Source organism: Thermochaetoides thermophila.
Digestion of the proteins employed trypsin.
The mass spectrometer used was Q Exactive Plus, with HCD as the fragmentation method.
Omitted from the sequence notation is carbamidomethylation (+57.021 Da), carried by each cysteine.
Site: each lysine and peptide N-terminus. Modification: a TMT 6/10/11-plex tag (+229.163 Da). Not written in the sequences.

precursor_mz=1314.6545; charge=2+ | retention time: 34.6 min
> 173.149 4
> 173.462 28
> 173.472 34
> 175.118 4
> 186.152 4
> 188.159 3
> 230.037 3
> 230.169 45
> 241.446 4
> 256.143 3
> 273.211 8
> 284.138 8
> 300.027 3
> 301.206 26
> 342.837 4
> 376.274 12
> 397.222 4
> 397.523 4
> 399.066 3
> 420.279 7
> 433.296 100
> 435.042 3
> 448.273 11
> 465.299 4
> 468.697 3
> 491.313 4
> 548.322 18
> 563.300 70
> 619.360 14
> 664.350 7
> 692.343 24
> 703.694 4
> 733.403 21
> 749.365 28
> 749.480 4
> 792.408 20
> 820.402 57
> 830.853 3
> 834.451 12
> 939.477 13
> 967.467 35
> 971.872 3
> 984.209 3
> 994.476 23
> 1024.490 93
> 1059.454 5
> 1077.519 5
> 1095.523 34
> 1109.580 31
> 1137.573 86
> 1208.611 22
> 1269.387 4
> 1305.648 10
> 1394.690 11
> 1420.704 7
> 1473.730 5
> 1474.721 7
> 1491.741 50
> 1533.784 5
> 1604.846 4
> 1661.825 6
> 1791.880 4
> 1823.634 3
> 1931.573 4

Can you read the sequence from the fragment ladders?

The precursor at m/z 1314.6545, charge 2+, has a neutral mass of 2627.294 Da.

Reading from the C-terminal end, the y series starts at water plus a proton (19.018):
y1 376.274: +357.256 = K(+229.16)
y2 433.296: +57.022 = G
y3 548.322: +115.026 = D
y4 619.360: +71.038 = A
y5 733.403: +114.043 = N
y6 834.451: +101.048 = T
y7 994.476: +160.025 = C(+57.02)
y8 1095.523: +101.047 = T
y9 1208.611: +113.088 = L/I
y10 1394.690: +186.079 = W
y11 1491.741: +97.051 = P
Final y -> MH+: 1136.56 = a gap of unknown composition

With a proton (1.007) as the starting point, the b ladder from the N-terminus reads:
b1 301.206: +300.199 = A with the terminal +229.16
b2 448.273: +147.067 = F
b3 563.300: +115.027 = D
b4 692.343: +129.043 = E
b5 749.365: +57.022 = G
b6 820.402: +71.037 = A
b7 967.467: +147.065 = F
b8 1024.490: +57.023 = G
b9 1137.573: +113.083 = L/I
b11 1420.704: +283.131 = possibly P + W (order not shown)
b12 1533.784: +113.080 = L/I

The matched peptide is AFDEGAFGLPWLTCTNADGK, calculated mass 2627.310 Da. Note that the steps do not separate L from I.

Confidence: 0.99
Peak labels: {"433.30": "y2", "1024.49": "b8", "1137.57": "b9", "563.30": "b3", "820.40": "b6", "1491.74": "y11", "230.17": "intact tag", "967.47": "b7", "1095.52": "y8", "1109.58": "a9", "749.37": "b5", "301.21": "b1", "692.34": "b4", "994.48": "y7", "1208.61": "y9", "733.40": "y5", "792.41": "a6", "548.32": "y3", "619.36": "y4", "939.48": "a7", "376.27": "y1", "834.45": "y6", "1394.69": "y10", "448.27": "b2", "1305.65": "precursor-18^2+", "273.21": "a1", "284.14": "internal PW", "1420.70": "b11", "420.28": "a2", "664.35": "a4", "1474.72": "y11-17", "1533.78": "b12", "1473.73": "y11-18", "1077.52": "y8-18", "397.22": "internal LPW", "1791.88": "y14-17", "256.14": "internal PW-28"}